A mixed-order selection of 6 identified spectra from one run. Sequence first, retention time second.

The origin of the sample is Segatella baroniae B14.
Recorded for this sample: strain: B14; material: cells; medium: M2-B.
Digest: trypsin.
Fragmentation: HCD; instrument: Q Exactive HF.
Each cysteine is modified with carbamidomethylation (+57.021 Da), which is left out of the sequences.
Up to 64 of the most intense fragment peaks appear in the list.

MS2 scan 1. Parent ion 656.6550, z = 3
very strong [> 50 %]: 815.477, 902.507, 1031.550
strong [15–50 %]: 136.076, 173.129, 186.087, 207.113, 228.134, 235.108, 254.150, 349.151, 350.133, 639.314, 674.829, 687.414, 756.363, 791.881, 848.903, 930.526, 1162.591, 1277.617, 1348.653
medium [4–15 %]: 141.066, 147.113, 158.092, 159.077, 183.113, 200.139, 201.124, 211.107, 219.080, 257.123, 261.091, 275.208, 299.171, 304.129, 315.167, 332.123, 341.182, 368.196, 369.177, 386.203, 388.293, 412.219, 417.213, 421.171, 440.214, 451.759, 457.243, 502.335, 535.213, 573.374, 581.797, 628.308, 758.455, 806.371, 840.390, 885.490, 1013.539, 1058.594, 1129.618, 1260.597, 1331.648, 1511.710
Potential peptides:
- ASLNAYADMESGANANLKK (prob. 0.99)
Marked peaks:
- 147.113: y1
- 275.208: y2
- 388.293: y3
- 502.335: y4
- 573.374: y5
- 687.414: y6
- 758.455: y7
- 815.477: y8
- 902.507: y9
- 451.759: y9++
- 1031.550: y10
- 1162.591: y11
- 581.797: y11++
- 1277.617: y12
- 639.314: y12++
- 1348.653: y13
- 674.829: y13++
- 1511.710: y14
- 756.363: y14++
- 791.881: y15++
- 848.903: y16++
- 159.077: b2
- 386.203: b4
- 457.243: b5
- 806.371: b8
- 885.490: y9-NH3
- 1013.539: y10-H2O
- 1260.597: y12-NH3
- 840.390: y16-NH3++
- 141.066: b2-H2O
- 254.150: b3-H2O
- 368.196: b4-H2O
- 369.177: b4-NH3
- 440.214: b5-NH3
- 158.092: internal-NA-CO
- 173.129: internal-SL-CO
- 183.113: internal-SL-H2O
- 186.087: internal-NA
- 200.139: internal-LN-CO
- 201.124: internal-SL
- 207.113: internal-AY-CO
- 228.134: internal-LN
- 235.108: internal-AY
- 257.123: internal-ANA
- 261.091: internal-ME
- 299.171: internal-LNA
- 315.167: internal-SLN
- 349.151: internal-NAY
- 350.133: internal-YAD
- 421.171: internal-AYAD
- 136.076: immonium Y
tR = 52.2 min

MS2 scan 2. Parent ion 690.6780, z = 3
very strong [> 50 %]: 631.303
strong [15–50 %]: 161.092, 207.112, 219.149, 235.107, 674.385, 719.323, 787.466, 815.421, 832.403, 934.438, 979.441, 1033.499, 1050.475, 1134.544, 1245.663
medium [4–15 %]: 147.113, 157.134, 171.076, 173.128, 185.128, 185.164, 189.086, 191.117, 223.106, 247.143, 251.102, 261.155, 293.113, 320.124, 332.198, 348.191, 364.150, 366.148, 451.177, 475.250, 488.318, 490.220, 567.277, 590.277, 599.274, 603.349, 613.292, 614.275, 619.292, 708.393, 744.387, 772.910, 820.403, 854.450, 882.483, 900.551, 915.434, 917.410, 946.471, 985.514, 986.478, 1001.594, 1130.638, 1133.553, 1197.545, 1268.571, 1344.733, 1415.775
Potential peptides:
- TSSSYEAVDETIIADKVNK (prob. 0.99)
Marked peaks:
- 147.113: y1
- 261.155: y2
- 488.318: y4
- 603.349: y5
- 674.385: y6
- 787.466: y7
- 900.551: y8
- 1001.594: y9
- 1130.638: y10
- 1245.663: y11
- 1344.733: y12
- 1415.775: y13
- 708.393: y13++
- 772.910: y14++
- 854.450: y15++
- 189.086: b2
- 171.076: b2-H2O
- 161.092: a2
- 364.150: internal-YEA
Probably co-isolated: VFTSMAIPGSENK (2+), giving b2 247.143, b3 348.191, y6 631.303, y7 744.387, y8 815.421, y9 946.471, y10 1033.499, y11 1134.544
tR = 56.3 min

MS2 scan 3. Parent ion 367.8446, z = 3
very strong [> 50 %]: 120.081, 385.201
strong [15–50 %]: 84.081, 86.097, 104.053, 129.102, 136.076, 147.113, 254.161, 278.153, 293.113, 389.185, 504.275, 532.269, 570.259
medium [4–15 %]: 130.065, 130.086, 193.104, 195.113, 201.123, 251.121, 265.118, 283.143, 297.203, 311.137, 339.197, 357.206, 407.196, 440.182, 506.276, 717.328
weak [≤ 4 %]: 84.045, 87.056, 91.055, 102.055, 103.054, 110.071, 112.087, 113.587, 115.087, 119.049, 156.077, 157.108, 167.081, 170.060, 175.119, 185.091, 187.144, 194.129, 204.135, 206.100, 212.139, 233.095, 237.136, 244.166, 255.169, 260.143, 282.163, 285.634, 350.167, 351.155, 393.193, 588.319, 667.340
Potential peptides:
- RPMFYEMK (prob. 0.99)
Marked peaks:
- 147.113: y1
- 278.153: y2
- 407.196: y3
- 570.259: y4
- 285.634: y4++
- 717.328: y5
- 254.161: b2
- 385.201: b3
- 193.104: b3++
- 532.269: b4
- 129.102: y1-H2O
- 130.086: y1-NH3
- 260.143: y2-H2O
- 389.185: y3-H2O
- 237.136: b2-NH3
- 357.206: a3
- 504.275: a4
- 265.118: internal-YE-CO
- 283.143: internal-FY-CO
- 293.113: internal-YE
- 311.137: internal-FY
- 440.182: internal-FYE
- 84.045: immonium E-H2O
- 84.081: immonium K-NH3
- 102.055: immonium E
- 104.053: immonium M
- 112.087: immonium R-NH3
- 120.081: immonium F
- 136.076: immonium Y
tR = 48.5 min

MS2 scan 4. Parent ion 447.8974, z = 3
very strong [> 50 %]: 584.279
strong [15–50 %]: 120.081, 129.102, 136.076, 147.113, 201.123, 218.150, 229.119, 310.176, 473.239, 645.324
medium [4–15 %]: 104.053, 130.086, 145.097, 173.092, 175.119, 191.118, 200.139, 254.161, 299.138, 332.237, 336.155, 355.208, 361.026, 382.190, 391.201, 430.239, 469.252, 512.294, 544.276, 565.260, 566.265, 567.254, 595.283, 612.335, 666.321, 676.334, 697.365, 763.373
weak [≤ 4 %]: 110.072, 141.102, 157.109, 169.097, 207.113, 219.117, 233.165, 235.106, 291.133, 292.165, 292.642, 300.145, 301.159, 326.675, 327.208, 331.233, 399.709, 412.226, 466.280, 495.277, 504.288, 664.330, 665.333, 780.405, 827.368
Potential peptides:
- RPTNDITAYYK (prob. 0.99)
Marked peaks:
- 147.113: y1
- 310.176: y2
- 473.239: y3
- 544.276: y4
- 645.324: y5
- 254.161: b2
- 355.208: b3
- 469.252: b4
- 584.279: b5
- 292.642: b5++
- 697.365: b6
- 399.709: b7++
- 129.102: y1-H2O
- 130.086: y1-NH3
- 292.165: y2-H2O
- 566.265: b5-H2O
- 567.254: b5-NH3
- 780.405: b7-H2O
- 145.097: internal-TA-CO
- 173.092: internal-TA
- 201.123: internal-DI-CO
- 207.113: internal-AY-CO
- 229.119: internal-DI
- 235.106: internal-AY
- 336.155: internal-TAY
- 136.076: immonium Y
tR = 43.4 min

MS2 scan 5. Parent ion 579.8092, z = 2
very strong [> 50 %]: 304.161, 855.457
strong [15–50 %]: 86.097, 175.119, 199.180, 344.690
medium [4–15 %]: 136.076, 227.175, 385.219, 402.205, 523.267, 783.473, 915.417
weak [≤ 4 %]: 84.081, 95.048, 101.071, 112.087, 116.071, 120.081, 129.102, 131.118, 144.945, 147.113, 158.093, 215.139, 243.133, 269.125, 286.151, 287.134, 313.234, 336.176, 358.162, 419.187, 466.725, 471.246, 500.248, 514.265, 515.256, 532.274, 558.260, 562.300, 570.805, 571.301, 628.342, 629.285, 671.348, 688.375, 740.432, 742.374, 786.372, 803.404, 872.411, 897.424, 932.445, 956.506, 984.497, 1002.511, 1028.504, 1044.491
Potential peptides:
- LIEDIRDER (prob. 0.99)
Marked peaks:
- 175.119: y1
- 304.161: y2
- 419.187: y3
- 688.375: y5
- 344.690: y5++
- 803.404: y6
- 402.205: y6++
- 932.445: y7
- 466.725: y7++
- 523.267: y8++
- 227.175: b2
- 471.246: b4
- 740.432: b6
- 855.457: b7
- 984.497: b8
- 158.093: y1-NH3
- 286.151: y2-H2O
- 287.134: y2-NH3
- 558.260: y4-NH3
- 671.348: y5-NH3
- 336.176: y5-NH3++
- 786.372: y6-NH3
- 915.417: y7-NH3
- 1028.504: y8-NH3
- 514.265: y8-H2O++
- 199.180: a2
- 956.506: a8
- 570.805: p-H2O++
- 571.301: p-NH3++
- 215.139: internal-IE-CO
- 243.133: internal-IE
- 358.162: internal-IED
- 385.219: internal-DIR
- 500.248: internal-DIRD
- 86.097: immonium L/I
- 112.087: immonium R-NH3
tR = 40.3 min

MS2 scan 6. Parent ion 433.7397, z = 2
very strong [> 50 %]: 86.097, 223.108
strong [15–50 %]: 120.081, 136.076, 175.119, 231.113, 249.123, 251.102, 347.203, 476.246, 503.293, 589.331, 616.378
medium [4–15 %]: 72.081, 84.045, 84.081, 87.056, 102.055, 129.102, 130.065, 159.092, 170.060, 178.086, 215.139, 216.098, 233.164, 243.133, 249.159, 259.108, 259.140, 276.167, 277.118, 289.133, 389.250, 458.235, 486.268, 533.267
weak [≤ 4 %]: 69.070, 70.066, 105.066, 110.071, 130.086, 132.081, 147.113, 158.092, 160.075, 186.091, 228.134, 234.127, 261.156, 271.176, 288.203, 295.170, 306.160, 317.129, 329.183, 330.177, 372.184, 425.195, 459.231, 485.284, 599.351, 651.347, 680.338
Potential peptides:
- SYINTIR (prob. 0.99)
Marked peaks:
- 175.119: y1
- 288.203: y2
- 389.250: y3
- 503.293: y4
- 616.378: y5
- 251.102: b2
- 158.092: y1-NH3
- 271.176: y2-NH3
- 485.284: y4-H2O
- 486.268: y4-NH3
- 599.351: y5-NH3
- 223.108: a2
- 215.139: internal-TI
- 216.098: internal-NT
- 228.134: internal-IN
- 329.183: internal-INT
- 86.097: immonium L/I
- 87.056: immonium N
- 136.076: immonium Y
tR = 43.2 min